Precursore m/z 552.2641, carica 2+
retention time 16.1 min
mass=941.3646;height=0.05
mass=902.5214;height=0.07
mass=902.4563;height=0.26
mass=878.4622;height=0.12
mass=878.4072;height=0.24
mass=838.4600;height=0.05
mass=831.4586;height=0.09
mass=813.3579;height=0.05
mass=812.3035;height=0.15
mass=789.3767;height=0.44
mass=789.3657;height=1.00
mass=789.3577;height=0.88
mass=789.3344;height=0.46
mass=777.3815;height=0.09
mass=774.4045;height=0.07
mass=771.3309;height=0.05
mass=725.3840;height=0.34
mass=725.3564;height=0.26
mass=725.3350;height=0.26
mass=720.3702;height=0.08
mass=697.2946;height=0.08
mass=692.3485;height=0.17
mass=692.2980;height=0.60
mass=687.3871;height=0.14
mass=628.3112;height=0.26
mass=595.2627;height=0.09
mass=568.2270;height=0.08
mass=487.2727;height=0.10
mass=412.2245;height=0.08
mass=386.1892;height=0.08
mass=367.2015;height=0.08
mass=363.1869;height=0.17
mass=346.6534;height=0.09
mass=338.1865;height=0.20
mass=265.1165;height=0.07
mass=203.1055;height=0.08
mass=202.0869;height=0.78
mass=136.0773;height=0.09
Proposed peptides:
- SNLPPESM[Oxidation]GR - 99%
Elemental formula: C44H74N14O17S
Mass error: +5.4 ppm
Intensity explained: 42%
Bond coverage: 5 of 9
Precursor neutral mass: 1102.514 Da
Order taken from the database: S1-N2, E6-S7, M8-R10
Ions assigned:
mz,ion
789.3577,y7
202.0869,b2
692.2980,y6
725.3564,b7
902.4563,y8
628.3112,y6-CH4SO
346.6534,y6^2
595.2627,y5
386.1892,y7-H2O^2
412.2245,b4
771.3309,y7-H2O
838.4600,y8-CH4SO

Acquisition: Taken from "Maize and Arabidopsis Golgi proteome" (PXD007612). Species listed for the study: Arabidopsis thaliana and Zea mays. The enzyme used for digestion was trypsin. Analysis was carried out on TripleTOF 5600.